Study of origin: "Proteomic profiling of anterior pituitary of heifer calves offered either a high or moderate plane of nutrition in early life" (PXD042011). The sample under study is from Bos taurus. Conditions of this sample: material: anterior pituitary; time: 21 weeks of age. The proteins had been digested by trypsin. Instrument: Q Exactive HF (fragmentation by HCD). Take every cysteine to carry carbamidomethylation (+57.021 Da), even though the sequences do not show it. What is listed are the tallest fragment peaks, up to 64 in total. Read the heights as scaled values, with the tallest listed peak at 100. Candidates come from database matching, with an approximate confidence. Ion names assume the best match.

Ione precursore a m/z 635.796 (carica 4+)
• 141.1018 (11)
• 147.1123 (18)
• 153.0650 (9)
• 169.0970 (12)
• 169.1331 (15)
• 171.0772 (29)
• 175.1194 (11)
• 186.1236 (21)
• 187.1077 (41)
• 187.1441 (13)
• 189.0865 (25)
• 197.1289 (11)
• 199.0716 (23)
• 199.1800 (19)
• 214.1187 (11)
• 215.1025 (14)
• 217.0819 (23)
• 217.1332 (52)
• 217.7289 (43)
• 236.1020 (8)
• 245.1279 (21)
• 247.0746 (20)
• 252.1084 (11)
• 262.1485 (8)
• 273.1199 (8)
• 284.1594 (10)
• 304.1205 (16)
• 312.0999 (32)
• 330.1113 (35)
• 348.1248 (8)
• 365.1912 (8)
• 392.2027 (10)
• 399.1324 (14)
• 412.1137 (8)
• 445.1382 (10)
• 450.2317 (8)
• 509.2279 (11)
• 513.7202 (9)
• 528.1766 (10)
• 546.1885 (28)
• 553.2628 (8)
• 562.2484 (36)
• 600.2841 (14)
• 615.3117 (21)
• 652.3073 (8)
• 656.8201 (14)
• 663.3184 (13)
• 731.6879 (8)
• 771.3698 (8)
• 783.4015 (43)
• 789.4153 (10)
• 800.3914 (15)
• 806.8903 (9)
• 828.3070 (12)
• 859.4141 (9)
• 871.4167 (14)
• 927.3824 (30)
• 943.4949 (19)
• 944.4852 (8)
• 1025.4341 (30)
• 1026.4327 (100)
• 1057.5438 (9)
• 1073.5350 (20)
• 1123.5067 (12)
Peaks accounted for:
147.1123: y1
189.0865: a2
199.0716: b2-H2O
217.0819: b2
330.1113: b3-H2O
348.1248: b3
365.1912: int. INH
445.1382: b4-H2O
546.1885: b5-H2O
600.2841: y10++
656.8201: y11++
663.3184: y5
731.6879: y19+++
771.3698: y13++
800.3914: y6
806.8903: y14++
871.4167: y7
Top hit: ESMDTINHATQLAEQAHNMRDK (prob. 90%)
Mods: none; Molecular formula: C102H166N34O38S2; Calculated monoisotopic mass: 2539.1544 Da; Backbone bonds with an ion: 10 of 21; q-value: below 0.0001; From protein: Laminin subunit alpha-4 (LAMA4, A0A3Q1N9E9); Order taken from the database: E1-S2, D4-H8, T10-Q11, A13-Q15, N18-D21
Probably co-isolated: FHPDTDDVPVPAPAGDQK, charge 3, m/z 635.97; its peaks: y6 615.3117, y8 783.4015, b7 828.3070, b8 927.3824, b10 1123.5067